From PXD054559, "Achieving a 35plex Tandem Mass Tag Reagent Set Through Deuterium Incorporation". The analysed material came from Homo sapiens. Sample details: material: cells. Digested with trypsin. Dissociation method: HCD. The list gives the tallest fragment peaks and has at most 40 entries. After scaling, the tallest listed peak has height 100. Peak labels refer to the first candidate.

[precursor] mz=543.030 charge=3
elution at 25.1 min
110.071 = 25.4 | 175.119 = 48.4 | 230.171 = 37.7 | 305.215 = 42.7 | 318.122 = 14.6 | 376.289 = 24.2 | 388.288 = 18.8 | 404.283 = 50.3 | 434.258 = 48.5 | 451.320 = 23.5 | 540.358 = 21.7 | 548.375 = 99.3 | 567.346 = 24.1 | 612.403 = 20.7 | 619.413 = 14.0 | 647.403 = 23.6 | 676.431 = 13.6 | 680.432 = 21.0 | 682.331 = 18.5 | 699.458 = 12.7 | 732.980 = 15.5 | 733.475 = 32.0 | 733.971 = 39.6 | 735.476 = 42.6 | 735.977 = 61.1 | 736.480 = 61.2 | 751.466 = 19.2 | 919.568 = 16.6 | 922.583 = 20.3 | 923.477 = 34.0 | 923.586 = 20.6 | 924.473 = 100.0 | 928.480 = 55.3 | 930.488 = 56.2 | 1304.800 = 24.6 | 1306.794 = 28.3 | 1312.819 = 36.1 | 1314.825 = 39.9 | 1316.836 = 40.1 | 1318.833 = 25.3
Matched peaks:
y1 451.320
y2 548.375
y6++ 612.403
b1 404.283
b4 647.403
b5++ 540.358
a1 376.289
a4 619.413
whole tag 305.215
Matches:
1. (tmtpro)-VSGVK(tmtpro)PK(tmtpro): 98%
Modifications: a TMTpro tag on the N-terminus, a TMTpro tag on K5 and a TMTpro tag on K7 | Calculated monoisotopic mass: 1626.0650 Da | Explained intensity: 23% | Protein: Tyrosyl-DNA phosphodiesterase 1 (TDP1, Q9NUW8) | Organism: Homo sapiens | Observed mass: 1626.068 Da | Order not fixed by the main ion series: S2-V4